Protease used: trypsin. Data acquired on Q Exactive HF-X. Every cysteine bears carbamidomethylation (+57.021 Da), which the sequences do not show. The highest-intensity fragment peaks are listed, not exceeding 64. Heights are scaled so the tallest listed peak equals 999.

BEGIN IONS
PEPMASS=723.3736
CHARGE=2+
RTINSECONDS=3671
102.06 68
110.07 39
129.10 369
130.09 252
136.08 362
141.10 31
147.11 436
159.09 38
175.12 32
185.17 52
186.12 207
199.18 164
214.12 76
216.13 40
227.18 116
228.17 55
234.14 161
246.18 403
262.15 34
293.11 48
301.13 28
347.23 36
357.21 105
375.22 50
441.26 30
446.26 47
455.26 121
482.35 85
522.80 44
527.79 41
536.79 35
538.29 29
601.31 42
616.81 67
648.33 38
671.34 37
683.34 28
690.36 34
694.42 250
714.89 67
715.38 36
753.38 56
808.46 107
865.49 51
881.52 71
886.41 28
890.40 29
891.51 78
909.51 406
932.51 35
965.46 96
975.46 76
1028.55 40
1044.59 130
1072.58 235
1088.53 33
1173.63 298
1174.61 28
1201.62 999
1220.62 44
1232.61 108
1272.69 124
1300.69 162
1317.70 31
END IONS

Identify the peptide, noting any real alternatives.
NVGGWNKDVELSK
Estimated confidence: firm, 99%

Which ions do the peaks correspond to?
m/z 102.06: Imm-E
m/z 129.10: y1-H2O
m/z 130.09: y1-NH3
m/z 147.11: y1
m/z 159.09: Imm-W
m/z 186.12: a2
m/z 214.12: b2
m/z 216.13: y2-H2O
m/z 234.14: y2
m/z 347.23: y3
m/z 616.81: y11++
m/z 690.36: y6
m/z 932.51: y8
m/z 1232.61: y11